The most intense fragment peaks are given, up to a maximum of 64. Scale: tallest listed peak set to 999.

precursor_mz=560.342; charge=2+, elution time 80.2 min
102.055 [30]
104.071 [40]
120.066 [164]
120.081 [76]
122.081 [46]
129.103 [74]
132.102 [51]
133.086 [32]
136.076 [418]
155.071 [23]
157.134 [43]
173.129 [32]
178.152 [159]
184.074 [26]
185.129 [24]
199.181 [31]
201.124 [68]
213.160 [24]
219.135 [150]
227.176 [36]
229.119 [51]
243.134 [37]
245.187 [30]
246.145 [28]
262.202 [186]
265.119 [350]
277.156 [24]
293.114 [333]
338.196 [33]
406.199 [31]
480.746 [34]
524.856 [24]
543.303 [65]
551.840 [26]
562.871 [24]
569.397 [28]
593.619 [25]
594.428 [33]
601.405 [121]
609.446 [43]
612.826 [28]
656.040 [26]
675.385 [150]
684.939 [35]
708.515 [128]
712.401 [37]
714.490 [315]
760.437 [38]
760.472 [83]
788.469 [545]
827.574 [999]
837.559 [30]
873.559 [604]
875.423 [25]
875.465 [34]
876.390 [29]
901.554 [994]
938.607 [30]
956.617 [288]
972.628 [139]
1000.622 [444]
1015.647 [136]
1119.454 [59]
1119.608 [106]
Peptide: YEILRLLVT
Probability: 99%
Molecular formula: C53H90N12O14; Theoretical neutral mass: 1118.6699 Da; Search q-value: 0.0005; From protein: Histone acetyltransferase type B catalytic subunit (HAT1, O14929); Organism: Homo sapiens
Annotation: 102.055 (y1-H2O) | 120.066 (y1) | 136.076 (immonium Y) | 199.181 (int(IL-CO)) | 201.124 (y2-H2O) | 213.160 (int(LV)) | 219.135 (y2) | 227.176 (int(IL)) | 243.134 (int(EI)) | 265.119 (a2) | 293.114 (b2) | 338.196 (b5^2) | 406.199 (b3) | 601.405 (y5) | 675.385 (b5) | 714.490 (y6) | 760.472 (a6) | 788.469 (b6) | 827.574 (y7) | 873.559 (a7) | 901.554 (b7) | 938.607 (y8-H2O) | 956.617 (y8) | 972.628 (a8) | 1000.622 (b8)

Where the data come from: The sample analysed here came from Homo sapiens. Immunopeptidomics of the human ECN90 beta-cell line, resting or exposed to interferon-alpha, to see how the cytokine changes the HLA class I peptide repertoire. Only interferon-alpha-treated runs are present in this subset, with biological replicates split into odd and even HPLC fractions. Enzyme: none (no digestion step). Instrument used: Q Exactive HF.